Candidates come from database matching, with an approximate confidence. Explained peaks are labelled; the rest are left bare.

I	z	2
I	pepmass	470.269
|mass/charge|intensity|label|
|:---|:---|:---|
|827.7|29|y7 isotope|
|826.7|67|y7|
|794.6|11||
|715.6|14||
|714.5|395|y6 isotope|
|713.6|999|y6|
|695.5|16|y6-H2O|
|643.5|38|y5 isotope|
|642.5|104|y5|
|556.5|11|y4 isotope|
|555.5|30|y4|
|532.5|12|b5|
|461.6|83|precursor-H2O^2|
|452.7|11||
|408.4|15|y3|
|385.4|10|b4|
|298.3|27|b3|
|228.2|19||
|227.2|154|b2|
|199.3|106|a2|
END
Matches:
1) ILASFFNK: near certain
Elemental formula: C46H70N10O11 | Matched intensity: 97% | Bond coverage: 5 of 7 | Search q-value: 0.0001

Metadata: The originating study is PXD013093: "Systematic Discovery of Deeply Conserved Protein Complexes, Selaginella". The biological material was derived from Selaginella moellendorffii. The sample: run type: fraction series; material: green tissue; extract: native protein extract, size exclusion chromatography; fraction: SEC fraction 20. Digestion was done with trypsin. The experiment used Orbitrap Fusion Lumos as its mass spectrometer. MS2 resolution: low (0.5 m/z tolerance).